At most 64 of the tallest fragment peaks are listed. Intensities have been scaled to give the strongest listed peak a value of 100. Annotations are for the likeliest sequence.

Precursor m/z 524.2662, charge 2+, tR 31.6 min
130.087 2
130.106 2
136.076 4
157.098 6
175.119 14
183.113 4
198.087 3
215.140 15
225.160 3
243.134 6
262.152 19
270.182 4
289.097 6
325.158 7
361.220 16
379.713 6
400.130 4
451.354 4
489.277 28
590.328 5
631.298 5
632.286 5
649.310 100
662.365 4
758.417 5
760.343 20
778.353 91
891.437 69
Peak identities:
157.098: b2
175.119: y1
215.140: int(LE-CO)
243.134: int(LE)
262.152: y2
270.182: b3
289.097: int(C[Carbamidomethyl]Q)
325.158: y5²⁺
361.220: y3
489.277: y4
631.298: y5-H2O
632.286: y5-NH3
649.310: y5
760.343: y6-H2O
778.353: y6
891.437: y7
First choice: GVLEC[Carbamidomethyl]QVSR
Conf.: secure, 99%
Modifications: carbamidomethylation on C5
Molecular formula: C42H74N14O15S
Calculated mass: 1046.5179 Da
Precursor mass error: -0.0 ppm
From protein: Obscurin (Obscn, A2AAJ9)
Residues: 2739-2747
Organism: Mus musculus
Neutral mass: 1046.518 Da
Order taken from the database: G1-V2

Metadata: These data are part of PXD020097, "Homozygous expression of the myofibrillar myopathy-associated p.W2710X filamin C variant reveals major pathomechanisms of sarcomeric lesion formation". Biological source: Mus musculus. Conditions of this sample: material: soleus muscle fiber sarcoplasm, laser-microdissected; extract: tryptic digest. Digestion enzyme: trypsin. The mass spectrometer was Q Exactive.